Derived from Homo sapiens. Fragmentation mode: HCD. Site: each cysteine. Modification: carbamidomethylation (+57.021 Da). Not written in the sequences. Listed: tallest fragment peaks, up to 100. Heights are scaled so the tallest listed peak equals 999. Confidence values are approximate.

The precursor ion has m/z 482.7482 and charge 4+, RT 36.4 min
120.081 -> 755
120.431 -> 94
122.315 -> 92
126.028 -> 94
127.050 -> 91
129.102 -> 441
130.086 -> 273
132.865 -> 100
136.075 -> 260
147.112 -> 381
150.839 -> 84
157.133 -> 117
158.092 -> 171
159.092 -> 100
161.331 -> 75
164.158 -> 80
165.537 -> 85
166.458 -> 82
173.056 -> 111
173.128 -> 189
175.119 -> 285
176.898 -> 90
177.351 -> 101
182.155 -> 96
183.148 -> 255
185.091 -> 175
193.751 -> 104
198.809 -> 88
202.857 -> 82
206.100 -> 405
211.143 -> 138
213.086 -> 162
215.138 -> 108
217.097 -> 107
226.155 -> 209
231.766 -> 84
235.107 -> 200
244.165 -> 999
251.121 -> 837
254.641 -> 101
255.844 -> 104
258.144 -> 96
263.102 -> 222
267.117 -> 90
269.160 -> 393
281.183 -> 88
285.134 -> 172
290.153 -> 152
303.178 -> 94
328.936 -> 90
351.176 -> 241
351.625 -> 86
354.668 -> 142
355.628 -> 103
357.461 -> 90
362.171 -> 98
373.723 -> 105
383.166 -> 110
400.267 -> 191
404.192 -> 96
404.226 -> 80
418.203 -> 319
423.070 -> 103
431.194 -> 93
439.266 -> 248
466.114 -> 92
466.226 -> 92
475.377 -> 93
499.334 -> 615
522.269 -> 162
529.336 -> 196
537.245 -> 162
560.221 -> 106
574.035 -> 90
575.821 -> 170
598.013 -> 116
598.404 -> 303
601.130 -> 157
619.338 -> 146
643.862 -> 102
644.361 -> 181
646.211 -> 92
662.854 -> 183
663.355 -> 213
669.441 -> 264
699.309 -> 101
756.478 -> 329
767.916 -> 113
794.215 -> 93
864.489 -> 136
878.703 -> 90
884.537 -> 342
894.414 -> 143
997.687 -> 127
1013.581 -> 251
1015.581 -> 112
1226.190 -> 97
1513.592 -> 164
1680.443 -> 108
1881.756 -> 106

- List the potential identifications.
  MFDPLSSHEGASAVVRPK
ID confidence: very high, 99%

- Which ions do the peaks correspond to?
  120.081	immonium F
129.102	y1-H2O
130.086	y1-NH3
147.112	y1
226.155	y2-H2O
244.165	y2
251.121	a2
258.144	int(SAV)
400.267	y3
499.334	y4
522.269	int(PLSSH)
575.821	y11++
598.404	y5
619.338	y12++
662.854	y13++
663.355	y13++ isotope
669.441	y6
756.478	y7
767.916	y15++
884.537	y9
1013.581	y10